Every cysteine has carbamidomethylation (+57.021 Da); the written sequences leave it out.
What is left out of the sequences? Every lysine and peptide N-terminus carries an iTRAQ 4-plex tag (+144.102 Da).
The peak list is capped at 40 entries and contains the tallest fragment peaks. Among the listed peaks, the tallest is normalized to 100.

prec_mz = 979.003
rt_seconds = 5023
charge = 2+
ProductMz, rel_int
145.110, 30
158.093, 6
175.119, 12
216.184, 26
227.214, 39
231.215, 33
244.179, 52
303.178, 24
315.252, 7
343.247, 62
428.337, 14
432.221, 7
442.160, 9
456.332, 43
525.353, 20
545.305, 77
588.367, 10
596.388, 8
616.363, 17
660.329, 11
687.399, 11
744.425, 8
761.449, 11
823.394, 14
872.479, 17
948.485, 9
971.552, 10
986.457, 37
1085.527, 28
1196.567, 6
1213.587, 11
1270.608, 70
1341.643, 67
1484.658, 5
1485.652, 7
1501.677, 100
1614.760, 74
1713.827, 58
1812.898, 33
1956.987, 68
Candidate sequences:
1. VVLCAGQVYYDLEAGR, probability 99%
Intensity explained: 87%
Backbone bonds with an ion: 14 of 15
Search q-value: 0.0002
Measured neutral mass: 1955.991 Da
Order not shown by the fragments: A14-G15
Assignments:
145.110 → intact tag
158.093 → y1-NH3
175.119 → y1
216.184 → a1
244.179 → b1
303.178 → y3
315.252 → a2
343.247 → b2
428.337 → a3
432.221 → y4
442.160 → int. YYD
456.332 → b3
545.305 → y5
588.367 → a4
616.363 → b4
660.329 → y6
687.399 → b5
744.425 → b6
823.394 → y7
872.479 → b7
971.552 → b8
986.457 → y8
1085.527 → y9
1196.567 → y10-NH3
1213.587 → y10
1270.608 → y11
1341.643 → y12
1484.658 → y13-NH3
1485.652 → y13-NH3 M+1
1501.677 → y13
1614.760 → y14
1713.827 → y15
1956.987 → parent

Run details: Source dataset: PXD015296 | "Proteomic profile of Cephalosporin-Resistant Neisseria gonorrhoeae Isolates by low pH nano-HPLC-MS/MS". In terms of species, the sample is from Neisseria gonorrhoeae. Cells grown 20 h on GC agar, lysed in urea/SDS with sonication, reduced, alkylated, acetone-precipitated, trypsin-digested, iTRAQ 4plex labelled and pooled; high-pH RP fractionation into 12 fractions; nano-LC C18 on Q Exactive. Conditions of this sample: material: cells; medium: GC agar; time: 20 h growth; extract: whole-cell lysate, tryptic peptides; itraq channels: reference strain ATCC 49226 (114) and three cephalosporin-resistant clinical isolates (115, 116, 117). Protease for the digest: trypsin. Acquisition was done on Q Exactive.